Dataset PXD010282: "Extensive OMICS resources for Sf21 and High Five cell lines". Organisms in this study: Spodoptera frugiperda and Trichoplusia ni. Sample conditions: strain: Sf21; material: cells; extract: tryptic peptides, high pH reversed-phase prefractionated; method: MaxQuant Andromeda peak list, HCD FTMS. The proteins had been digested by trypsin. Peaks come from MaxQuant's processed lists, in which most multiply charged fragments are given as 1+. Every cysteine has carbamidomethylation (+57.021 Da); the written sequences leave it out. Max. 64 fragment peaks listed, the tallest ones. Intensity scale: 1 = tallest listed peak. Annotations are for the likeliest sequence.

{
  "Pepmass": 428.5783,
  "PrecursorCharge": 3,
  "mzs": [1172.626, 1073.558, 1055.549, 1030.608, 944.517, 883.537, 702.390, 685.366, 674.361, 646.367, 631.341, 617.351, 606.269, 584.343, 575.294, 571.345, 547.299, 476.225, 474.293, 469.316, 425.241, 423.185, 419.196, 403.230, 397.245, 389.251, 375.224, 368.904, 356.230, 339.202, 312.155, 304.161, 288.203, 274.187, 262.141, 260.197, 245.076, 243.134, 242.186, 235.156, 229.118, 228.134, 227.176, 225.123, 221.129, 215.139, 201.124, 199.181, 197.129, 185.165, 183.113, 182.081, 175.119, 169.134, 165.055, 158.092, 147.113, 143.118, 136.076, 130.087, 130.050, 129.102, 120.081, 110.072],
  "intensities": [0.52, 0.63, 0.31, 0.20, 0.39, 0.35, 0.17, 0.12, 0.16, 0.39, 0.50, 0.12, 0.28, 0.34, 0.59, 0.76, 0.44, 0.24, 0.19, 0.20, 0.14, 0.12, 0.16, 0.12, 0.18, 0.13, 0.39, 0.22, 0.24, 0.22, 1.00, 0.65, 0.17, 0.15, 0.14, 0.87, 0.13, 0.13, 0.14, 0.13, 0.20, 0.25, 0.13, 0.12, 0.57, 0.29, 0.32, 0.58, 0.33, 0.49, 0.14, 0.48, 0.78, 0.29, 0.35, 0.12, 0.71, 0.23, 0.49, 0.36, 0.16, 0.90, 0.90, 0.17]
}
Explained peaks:
147.113  y1 +K
260.197  y2 +I
375.224  y3 +D
474.293  y4 +V
571.345  y5 +P
242.186  b2 +KL
356.230  b3 +N
469.316  b4 +L
584.343  b5 +D
129.102  y1-H2O
130.087  y1-NH3
339.202  b3-NH3
312.155  int PVD
425.241  int PVDI
Likeliest peptide: KLNLDEPVDIK (confidence 0.99)
Theoretical neutral mass: 1282.7133 Da; Intensity explained: 30%; Bonds covered: 9 of 10; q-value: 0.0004